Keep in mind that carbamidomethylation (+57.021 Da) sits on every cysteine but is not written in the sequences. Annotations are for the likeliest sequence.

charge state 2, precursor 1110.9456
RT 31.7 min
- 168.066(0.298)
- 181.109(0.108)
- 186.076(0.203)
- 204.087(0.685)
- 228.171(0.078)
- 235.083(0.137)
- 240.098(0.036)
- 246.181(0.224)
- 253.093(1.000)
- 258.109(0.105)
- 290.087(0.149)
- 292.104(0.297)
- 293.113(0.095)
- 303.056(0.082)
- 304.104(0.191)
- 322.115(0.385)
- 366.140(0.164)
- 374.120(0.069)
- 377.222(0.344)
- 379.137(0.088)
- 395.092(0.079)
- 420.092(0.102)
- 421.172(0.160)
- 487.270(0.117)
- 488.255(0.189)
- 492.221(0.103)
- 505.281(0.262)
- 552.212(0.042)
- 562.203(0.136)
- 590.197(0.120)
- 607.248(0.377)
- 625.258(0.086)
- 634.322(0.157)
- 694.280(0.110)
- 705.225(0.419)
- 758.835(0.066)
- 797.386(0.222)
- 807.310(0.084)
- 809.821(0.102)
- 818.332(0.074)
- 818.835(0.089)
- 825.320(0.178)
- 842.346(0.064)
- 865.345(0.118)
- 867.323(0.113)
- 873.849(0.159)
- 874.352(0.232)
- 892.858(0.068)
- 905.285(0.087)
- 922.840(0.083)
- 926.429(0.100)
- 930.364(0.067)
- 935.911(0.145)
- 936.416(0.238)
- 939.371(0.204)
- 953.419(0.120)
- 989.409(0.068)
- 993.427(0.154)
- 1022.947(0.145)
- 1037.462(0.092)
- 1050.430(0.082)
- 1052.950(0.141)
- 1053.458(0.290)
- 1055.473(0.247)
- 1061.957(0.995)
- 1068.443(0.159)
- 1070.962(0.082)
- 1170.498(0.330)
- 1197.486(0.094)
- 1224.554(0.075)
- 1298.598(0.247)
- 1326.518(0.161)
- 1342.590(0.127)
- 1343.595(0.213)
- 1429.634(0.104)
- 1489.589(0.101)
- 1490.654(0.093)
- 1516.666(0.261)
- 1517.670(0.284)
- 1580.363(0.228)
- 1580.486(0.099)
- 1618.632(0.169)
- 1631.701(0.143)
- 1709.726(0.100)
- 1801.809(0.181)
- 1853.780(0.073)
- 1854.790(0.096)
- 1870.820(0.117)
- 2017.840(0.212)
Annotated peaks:
246.181,y2
377.222,y3
505.281,y4
634.322,y5
797.386,y6
926.429,y7
1055.473,y8
1170.498,y9
1298.598,y10
1429.634,y11
1516.666,y12
758.835,y12++
1631.701,y13
1801.809,y15
253.093,b2
420.092,b3
590.197,b5
705.225,b6
922.840,b15++
228.171,y2-H2O
487.270,y4-H2O
488.255,y4-NH3
1037.462,y8-H2O
1870.820,y16-H3PO4
935.911,y16-H3PO4++
993.427,y17-H3PO4++
235.083,b2-H2O
322.115,b3-H3PO4
379.137,b4-H3PO4
492.221,b5-H3PO4
607.248,b6-H3PO4
694.280,b7-H3PO4
825.320,b8-H3PO4
905.285,b8-H2O
953.419,b9-H3PO4
1068.443,b10-H3PO4
1197.486,b11-H3PO4
1326.518,b12-H3PO4
1489.589,b13-H3PO4
1618.632,b14-H3PO4
809.821,b14-H3PO4++
873.849,b15-H3PO4++
939.371,b16-H3PO4++
562.203,a5
1061.957,prec-H3PO4++
240.098,EQ-H2O internal
258.109,EQ internal
293.113,EY internal
374.120,DEE internal
421.172,YEQ internal
552.212,YEQM internal
874.352,b15-H3PO4++ isotope
936.416,y16-H3PO4++ isotope
1517.670,y12 isotope
Proposed sequence: HDS(ph)GLDSMKDEEYEQMVK
Reliability: 0.99
Modifications: phosphorylation on S3
Formula: C88H138N23O38PS2
Mass error: +0.6 ppm
Share of listed intensity explained: 67%
Backbone bonds with an ion: 14 of 17
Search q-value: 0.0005
Source protein: NF-kappa-B inhibitor alpha (NFKBIA, P25963)
Organism: Homo sapiens
Observed mass: 2219.877 Da
Order not fixed by the main ion series: H1-D2, G4-L5, V17-K18

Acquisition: Sample source (organism): Homo sapiens. Sample conditions: strain: U2OS; material: cells; genotype: stable HA-RelA expression; treatment: etoposide; dose: 50 µM; time: 60 min; medium: DMEM with 10% FBS; extract: anti-HA RelA immunoprecipitation, TiO2 phosphopeptide enrichment. For digestion, trypsin was used. Fragmentation was carried out by HCD, with Q Exactive HF as the instrument.